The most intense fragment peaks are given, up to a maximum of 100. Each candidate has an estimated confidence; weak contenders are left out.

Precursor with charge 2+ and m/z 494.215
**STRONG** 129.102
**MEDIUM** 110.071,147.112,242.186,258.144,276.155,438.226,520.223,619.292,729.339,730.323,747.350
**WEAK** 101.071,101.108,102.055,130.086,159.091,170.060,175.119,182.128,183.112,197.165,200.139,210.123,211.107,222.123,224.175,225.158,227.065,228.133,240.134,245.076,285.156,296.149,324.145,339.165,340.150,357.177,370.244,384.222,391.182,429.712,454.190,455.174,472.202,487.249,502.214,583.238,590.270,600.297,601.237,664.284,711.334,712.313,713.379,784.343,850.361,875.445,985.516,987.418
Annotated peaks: 175.119 (y1), 664.284 (y5), 850.361 (y6), 324.145 (b2), 296.149 (a2), 987.418 (precursor), 101.071 (imm Q), 110.071 (imm H), 159.091 (imm W)
Putative peptide: HWNSQC(cam)R
Estimated confidence: fairly confident
Monoisotopic mass: 986.4141 Da; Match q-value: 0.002; Protein: Neurotrophic factor BDNF precursor form (BDNF, P23560); Residues: 203-209; Organism: Homo sapiens; Neutral mass: 986.415 Da; Residues the ladder does not order: N3-C6

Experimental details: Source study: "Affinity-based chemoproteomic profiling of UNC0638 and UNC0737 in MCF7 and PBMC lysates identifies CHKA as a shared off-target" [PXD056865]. The sample is from Homo sapiens. Recorded for this sample: strain: peripheral blood mononuclear cells; material: whole cell lysate; extract: affinity pull-down on immobilised UNC0965 (biotinylated UNC0638). The digest was prepared with trypsin. The spectra were recorded on Q Exactive. Fragment peaks have been charge-reduced to 1+ wherever their charge could be determined.